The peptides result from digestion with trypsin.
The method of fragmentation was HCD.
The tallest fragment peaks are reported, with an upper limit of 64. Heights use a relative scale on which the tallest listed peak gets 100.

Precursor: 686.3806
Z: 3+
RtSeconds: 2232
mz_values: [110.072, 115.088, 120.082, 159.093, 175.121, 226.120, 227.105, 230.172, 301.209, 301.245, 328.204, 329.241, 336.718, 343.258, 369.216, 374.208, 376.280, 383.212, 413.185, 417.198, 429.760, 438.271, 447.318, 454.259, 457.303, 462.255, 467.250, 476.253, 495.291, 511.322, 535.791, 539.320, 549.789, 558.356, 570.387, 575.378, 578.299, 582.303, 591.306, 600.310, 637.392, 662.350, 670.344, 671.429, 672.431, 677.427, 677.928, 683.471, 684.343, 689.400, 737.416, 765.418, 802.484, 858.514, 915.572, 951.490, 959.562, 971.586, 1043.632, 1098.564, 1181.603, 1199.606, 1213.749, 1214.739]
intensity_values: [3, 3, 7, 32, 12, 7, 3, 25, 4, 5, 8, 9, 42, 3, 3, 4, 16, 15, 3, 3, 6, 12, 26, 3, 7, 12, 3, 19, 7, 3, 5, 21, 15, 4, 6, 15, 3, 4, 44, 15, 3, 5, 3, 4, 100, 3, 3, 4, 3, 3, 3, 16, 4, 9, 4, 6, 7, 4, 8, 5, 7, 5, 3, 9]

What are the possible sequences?
[TMT6plex]-AHTPEWFTWPQAK[TMT6plex] (prob. 0.99)

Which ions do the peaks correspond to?
| m/z | ion |
|---|---|
| 110.072 | immonium H |
| 120.082 | immonium F |
| 159.093 | immonium W |
| 226.120 | internal-PQ |
| 227.105 | internal-PE |
| 230.172 | intact tag |
| 301.209 | b1 |
| 328.204 | y4-NH3^2 |
| 336.718 | y4^2 |
| 374.208 | b5-H2O^2 |
| 376.280 | y1 |
| 383.212 | b5^2 |
| 413.185 | internal-PEW |
| 429.760 | y5^2 |
| 438.271 | b2 |
| 447.318 | y2 |
| 467.250 | b6-H2O^2 |
| 476.253 | b6^2 |
| 511.322 | a3 |
| 539.320 | b3 |
| 549.789 | b7^2 |
| 558.356 | y3-NH3 |
| 575.378 | y3 |
| 591.306 | b8-H2O^2 |
| 600.310 | b8^2 |
| 672.431 | y4 |
| 684.343 | b9-H2O^2 |
| 765.418 | b5 |
| 858.514 | y5 |
| 951.490 | b6 |
| 959.562 | y6 |
| 1098.564 | b7 |
| 1181.603 | b8-H2O |